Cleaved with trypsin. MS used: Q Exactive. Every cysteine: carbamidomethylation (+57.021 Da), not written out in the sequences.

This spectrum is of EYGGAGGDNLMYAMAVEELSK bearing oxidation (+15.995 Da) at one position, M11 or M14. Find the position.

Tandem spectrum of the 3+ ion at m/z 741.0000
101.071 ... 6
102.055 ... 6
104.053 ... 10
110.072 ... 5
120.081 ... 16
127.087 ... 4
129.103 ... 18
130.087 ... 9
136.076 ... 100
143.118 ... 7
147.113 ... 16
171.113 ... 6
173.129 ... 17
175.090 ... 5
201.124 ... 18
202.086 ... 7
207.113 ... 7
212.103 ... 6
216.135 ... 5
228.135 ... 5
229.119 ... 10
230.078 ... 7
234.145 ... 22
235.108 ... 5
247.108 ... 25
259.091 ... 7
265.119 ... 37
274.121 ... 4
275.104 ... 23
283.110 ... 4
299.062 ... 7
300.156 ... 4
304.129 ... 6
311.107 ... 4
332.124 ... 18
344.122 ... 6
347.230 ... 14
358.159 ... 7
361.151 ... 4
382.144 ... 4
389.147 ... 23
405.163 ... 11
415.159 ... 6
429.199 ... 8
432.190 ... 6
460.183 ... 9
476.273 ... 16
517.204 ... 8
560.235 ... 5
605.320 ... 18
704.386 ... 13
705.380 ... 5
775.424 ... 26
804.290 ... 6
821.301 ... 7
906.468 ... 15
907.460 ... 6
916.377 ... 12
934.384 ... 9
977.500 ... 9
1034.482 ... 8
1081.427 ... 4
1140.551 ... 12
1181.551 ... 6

Modified at M11: EYGGAGGDNLM(ox)YAMAVEELSK. Judged by y(8) at 906.468, y(9) at 977.500 and y(10) at 1140.551, the fit is to M11 and not to M14.

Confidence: 0.99
Ions assigned: 102.06 [a(1)] | 104.05 [M immonium] | 129.10 [y(1)-H2O] | 130.09 [y(1)-NH3] | 136.08 [Y immonium] | 143.12 [int. AV-CO] | 147.11 [y(1)] | 171.11 [int. AV] | 173.13 [int. LS-CO] | 201.12 [int. LS] | 207.11 [int. YA-CO] | 216.14 [y(2)-H2O] | 228.14 [int. NL] | 229.12 [int. VE] | 230.08 [int. DN] | 234.15 [y(2)] | 235.11 [int. YA] | 259.09 [int. EE] | 265.12 [a(2)] | 274.12 [int. AMA] | 275.10 [b(2)-H2O] | 283.11 [int. M(ox)Y-CO] | 300.16 [int. AVE] | 311.11 [int. M(ox)Y] | 332.12 [b(3)-H2O] | 344.12 [int. GGDN] | 347.23 [y(3)] | 358.16 [int. VEE] | 382.14 [int. M(ox)YA] | 389.15 [b(4)-H2O] | 429.20 [int. AVEE] | 460.18 [b(5)-H2O] | 476.27 [y(4)] | 517.20 [b(6)-H2O] | 605.32 [y(5)] | 704.39 [y(6)] | 775.42 [y(7)] | 804.29 [b(9)-NH3] | 821.30 [b(9)] | 906.47 [y(8)] | 916.38 [b(10)-H2O] | 934.38 [b(10)] | 977.50 [y(9)] | 1081.43 [b(11)] | 1140.55 [y(10)]